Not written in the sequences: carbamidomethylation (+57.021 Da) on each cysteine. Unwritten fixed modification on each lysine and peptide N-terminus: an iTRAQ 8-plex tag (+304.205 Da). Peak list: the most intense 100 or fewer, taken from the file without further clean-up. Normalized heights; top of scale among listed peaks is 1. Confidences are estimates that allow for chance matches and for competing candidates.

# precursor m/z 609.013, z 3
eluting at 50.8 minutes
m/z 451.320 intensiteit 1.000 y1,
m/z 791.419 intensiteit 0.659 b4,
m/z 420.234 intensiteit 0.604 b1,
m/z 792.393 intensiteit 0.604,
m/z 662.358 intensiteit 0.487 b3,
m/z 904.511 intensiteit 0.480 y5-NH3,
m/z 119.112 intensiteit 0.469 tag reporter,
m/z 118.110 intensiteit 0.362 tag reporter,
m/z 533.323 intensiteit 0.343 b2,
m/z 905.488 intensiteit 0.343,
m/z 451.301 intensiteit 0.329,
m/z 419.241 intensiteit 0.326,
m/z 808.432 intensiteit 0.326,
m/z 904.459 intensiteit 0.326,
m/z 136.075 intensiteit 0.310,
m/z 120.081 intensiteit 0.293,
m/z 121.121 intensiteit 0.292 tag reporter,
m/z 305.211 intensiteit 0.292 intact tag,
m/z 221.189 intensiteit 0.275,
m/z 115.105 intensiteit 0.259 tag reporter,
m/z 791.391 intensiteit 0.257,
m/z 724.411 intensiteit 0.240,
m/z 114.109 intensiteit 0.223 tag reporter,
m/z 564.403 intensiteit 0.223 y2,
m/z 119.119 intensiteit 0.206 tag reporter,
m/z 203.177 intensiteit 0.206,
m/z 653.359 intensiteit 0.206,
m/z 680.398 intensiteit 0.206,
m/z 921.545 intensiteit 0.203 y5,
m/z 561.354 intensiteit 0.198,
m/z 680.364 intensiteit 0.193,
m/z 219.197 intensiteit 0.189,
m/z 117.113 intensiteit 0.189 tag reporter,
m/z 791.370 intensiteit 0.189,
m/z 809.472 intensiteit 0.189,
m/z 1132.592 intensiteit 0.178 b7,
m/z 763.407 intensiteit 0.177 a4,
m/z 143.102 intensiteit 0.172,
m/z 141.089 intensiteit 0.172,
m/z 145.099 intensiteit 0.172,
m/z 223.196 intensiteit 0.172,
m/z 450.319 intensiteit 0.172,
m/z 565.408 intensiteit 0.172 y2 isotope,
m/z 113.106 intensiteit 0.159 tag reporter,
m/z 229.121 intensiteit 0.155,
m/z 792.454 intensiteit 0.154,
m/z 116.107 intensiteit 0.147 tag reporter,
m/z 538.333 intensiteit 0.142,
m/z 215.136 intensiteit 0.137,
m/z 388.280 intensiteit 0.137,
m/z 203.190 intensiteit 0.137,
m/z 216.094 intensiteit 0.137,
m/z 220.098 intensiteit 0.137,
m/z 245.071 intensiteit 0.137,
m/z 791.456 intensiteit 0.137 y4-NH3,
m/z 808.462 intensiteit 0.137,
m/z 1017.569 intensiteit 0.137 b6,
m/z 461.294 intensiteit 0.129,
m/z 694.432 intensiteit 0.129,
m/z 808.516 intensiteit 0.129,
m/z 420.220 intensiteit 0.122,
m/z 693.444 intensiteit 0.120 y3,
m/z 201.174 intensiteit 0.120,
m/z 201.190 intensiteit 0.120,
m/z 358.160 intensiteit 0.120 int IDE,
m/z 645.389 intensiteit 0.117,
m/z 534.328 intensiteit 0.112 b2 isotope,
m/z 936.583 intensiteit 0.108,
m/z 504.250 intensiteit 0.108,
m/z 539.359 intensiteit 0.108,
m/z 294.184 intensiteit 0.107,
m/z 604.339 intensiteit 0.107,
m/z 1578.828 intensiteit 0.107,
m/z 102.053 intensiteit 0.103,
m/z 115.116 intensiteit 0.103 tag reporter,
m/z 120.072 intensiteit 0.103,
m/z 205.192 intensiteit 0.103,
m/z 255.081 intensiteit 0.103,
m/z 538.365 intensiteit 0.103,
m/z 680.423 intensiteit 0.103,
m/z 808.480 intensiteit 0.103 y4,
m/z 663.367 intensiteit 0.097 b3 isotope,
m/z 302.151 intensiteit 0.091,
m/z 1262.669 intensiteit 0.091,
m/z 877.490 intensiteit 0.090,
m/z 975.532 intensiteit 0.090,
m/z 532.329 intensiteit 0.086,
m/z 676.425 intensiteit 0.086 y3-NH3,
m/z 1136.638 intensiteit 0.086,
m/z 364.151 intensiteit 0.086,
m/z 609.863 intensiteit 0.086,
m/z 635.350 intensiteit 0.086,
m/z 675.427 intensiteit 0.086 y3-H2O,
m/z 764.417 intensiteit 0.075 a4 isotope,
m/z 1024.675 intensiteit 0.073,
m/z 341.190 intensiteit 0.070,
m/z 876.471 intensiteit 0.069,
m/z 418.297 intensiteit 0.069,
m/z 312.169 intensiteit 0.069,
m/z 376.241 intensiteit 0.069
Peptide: DIEEIIDELK
Assignment confidence: 0.99
Runners-up: none close
Theoretical neutral mass: 1824.0342 Da | Matched intensity: 43% | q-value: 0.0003 | Source protein: NADH dehydrogenase [ubiquinone] flavoprotein 2, mitochondrial (Ndufv2, Q9D6J6) | Organism: Mus musculus | Stretches of unproven order: none

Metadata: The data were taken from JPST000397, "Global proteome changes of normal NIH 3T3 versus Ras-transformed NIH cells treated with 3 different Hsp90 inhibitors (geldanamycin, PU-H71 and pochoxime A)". This sample is of Mus musculus origin. Recorded for this sample: material: cultured fibroblast cells; time: 24 h treatment; medium: DMEM with 10% fetal bovine serum; mixed in run: normal NIH-3T3 and Ras-transformed NIH-3T3 cells treated with vehicle (DMSO), geldanamycin, PU-H71 or pochoxime A. The enzyme used for digestion was trypsin. Instrument for these spectra: TripleTOF 5600.